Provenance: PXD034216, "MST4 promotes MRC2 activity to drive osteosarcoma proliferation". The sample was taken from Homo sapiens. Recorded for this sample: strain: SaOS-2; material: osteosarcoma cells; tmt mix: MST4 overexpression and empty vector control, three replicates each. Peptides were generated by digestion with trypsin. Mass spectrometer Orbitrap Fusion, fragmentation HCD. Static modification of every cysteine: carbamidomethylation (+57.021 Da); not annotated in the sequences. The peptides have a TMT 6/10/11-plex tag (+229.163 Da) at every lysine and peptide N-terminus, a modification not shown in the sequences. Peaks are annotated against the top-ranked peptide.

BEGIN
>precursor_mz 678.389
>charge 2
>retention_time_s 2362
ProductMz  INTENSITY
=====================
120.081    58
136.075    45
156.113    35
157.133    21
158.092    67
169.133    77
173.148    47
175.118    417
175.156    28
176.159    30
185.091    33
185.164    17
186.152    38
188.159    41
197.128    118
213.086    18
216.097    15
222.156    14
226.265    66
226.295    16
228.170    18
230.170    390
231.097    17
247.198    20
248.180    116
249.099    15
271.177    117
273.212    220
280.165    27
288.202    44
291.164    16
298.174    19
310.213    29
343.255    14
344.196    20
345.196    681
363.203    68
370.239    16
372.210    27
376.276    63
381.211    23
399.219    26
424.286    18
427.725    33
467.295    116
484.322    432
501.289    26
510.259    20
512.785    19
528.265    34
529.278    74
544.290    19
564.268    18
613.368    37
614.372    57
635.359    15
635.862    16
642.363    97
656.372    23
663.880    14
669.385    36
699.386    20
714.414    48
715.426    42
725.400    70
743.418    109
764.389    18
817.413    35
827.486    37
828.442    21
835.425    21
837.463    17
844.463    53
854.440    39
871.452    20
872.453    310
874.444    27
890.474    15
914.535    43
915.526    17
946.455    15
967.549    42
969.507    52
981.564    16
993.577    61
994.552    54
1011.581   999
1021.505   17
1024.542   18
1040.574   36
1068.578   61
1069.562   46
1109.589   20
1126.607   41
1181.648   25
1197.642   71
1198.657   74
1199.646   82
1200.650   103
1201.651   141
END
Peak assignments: 158.092 y1-NH3, 169.133 internal PV-CO, 175.118 y1, 185.091 internal PS, 197.128 internal PV, 213.086 internal TE-H2O, 230.170 whole tag, 231.097 internal TE, 271.177 y2-NH3, 280.165 internal PSL-H2O, 288.202 y2, 298.174 internal PSL, 310.213 internal PVI, 345.196 b1, 370.239 y3-NH3, 399.219 internal PSLT, 467.295 y4-NH3, 484.322 y4, 501.289 a3, 528.265 internal PSLTE, 529.278 b3, 613.368 y5, 614.372 a4, 642.363 b4, 669.385 parent-H2O 2+, 714.414 y6, 725.400 b5-H2O, 743.418 b5, 827.486 y7, 844.463 a6, 854.440 b6-H2O, 872.453 b6, 914.535 y8, 969.507 b7, 993.577 y9-H2O, 994.552 y9-NH3, 1011.581 y9, 1040.574 a8, 1068.578 b8, 1181.648 b9
Proposed peptide: DPSLTEPVIR
Match confidence: confident, 99%
Other possibilities: none found
Formula: C57[13C]4H103N14[15N]O19
Intensity explained: 69%
Cleavages seen: 9 of 9
Species: Homo sapiens
Precursor neutral mass: 1354.763 Da